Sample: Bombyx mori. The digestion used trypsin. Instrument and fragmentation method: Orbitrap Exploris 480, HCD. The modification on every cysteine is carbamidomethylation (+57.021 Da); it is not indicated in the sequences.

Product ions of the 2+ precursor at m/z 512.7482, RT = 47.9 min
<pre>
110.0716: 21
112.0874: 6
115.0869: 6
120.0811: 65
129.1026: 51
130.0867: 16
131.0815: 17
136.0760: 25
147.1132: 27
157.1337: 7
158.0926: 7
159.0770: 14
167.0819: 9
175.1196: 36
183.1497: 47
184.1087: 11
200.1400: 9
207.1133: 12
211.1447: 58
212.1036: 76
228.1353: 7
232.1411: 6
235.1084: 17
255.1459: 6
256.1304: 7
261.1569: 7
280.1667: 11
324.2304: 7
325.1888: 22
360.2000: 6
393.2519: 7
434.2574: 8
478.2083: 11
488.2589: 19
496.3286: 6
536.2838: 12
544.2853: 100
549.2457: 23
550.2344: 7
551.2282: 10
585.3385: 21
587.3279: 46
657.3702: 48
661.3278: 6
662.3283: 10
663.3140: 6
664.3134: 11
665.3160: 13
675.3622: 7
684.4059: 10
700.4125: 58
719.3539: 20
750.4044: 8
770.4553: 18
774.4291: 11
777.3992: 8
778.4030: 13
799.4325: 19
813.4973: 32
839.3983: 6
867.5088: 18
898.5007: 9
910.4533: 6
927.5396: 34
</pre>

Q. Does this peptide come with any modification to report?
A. Modifications to report: none.

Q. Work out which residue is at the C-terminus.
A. Lysine (K)

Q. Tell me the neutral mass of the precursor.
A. The m/z less the proton mass (1.00728), all multiplied by 2, is 1023.482 Da.

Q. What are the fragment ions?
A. 147.1132 is y1 +K; 261.1569 is y2 +N; 478.2083 is y4 +GC; 549.2457 is y5 +A; 662.3283 is y6 +I; 719.3539 is y7 +G; 159.0770 is b2 +TG; 129.1026 is y1-H2O; 130.0867 is y1-NH3; 131.0815 is a2; 120.0811 is immonium F

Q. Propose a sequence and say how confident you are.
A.
#1 TGFGIAGCNK	firm, 99%

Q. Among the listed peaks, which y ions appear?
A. y1, y2, y4, y5, y6 and y7.